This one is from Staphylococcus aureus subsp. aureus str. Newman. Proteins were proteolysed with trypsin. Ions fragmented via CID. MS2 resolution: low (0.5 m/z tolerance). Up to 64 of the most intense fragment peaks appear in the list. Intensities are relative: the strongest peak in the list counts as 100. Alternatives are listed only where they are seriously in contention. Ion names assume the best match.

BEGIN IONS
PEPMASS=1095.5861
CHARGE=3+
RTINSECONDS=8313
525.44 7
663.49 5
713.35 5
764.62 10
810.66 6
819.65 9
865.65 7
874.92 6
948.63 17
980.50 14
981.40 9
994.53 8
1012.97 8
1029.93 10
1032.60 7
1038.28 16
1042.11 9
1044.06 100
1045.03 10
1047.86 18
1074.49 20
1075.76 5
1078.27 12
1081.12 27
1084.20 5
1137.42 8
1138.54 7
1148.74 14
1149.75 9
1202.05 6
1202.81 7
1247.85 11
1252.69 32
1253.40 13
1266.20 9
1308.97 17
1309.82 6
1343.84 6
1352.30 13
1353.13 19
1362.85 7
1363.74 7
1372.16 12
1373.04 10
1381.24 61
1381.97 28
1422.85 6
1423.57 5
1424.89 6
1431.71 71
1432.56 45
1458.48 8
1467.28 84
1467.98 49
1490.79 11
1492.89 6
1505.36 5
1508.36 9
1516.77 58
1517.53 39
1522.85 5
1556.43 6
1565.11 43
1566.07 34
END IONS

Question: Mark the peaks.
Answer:
525.44,b5
764.62,b8-H2O
819.65,y7
874.92,y15 2+
948.63,y8
980.50,y17 2+
994.53,b10-H2O
1047.86,y9
1137.42,y20 2+
1148.74,y10
1149.75,y10 13C
1202.05,y21 2+
1247.85,y11
1308.97,y23 2+
1352.30,y24 2+
1362.85,y12
1363.74,y12 13C
1424.89,b14
1431.71,y26 2+
1490.79,y13
1516.77,y28 2+
1565.11,y29 2+

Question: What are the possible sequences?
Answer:
* (+57.02)-VPVATGSLTELTVVLEKQDVTVEQVNEAMK | 0.85
* another sequence or form | 0.15

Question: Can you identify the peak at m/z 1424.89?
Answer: The ion b14 gives the peak at m/z 1424.89; it corresponds to the first 14 residues (VPVATGSLTELTVV), charge 1+.